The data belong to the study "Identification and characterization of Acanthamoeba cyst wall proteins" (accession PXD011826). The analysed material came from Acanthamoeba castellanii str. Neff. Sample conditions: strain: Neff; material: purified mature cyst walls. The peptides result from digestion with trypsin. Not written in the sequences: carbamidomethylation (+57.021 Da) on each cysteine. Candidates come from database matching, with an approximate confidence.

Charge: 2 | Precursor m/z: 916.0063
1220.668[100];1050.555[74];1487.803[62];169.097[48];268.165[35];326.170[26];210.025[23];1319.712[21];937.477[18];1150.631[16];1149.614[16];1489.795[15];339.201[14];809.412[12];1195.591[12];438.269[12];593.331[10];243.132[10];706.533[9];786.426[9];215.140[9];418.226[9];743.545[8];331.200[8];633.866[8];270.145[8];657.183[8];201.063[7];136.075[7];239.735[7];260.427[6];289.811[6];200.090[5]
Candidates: {"ELTPAVAVLQMFLSSPK": "99%"}
Mods: none | Molecular formula: C84H139N19O24S | Theoretical neutral mass: 1829.9961 Da | Share of listed intensity explained: 78% | Backbone bonds with an ion: 10 of 16 | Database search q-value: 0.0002 | From protein: Coatomer subunit gamma (ACA1_267280, L8H1U2) | Protein positions: 284-300 | Observed mass: 1829.998 Da | Order not fixed by the main ion series: E1-L2, P4-A5, M11-L13, S15-K17
Fragment assignments: 331.20 -> y3 | 418.23 -> y4 | 809.41 -> y7 | 937.48 -> y8 | 1050.56 -> y9 | 1149.61 -> y10 | 1220.67 -> y11 | 1319.71 -> y12 | 1487.80 -> y14 | 243.13 -> b2 | 786.43 -> y15-NH3(2+) | 326.17 -> b3-H2O | 593.33 -> b6-H2O | 215.14 -> a2 | 169.10 -> internal PA | 268.17 -> internal PAV | 270.15 -> internal TPA | 339.20 -> internal PAVA | 438.27 -> internal PAVAV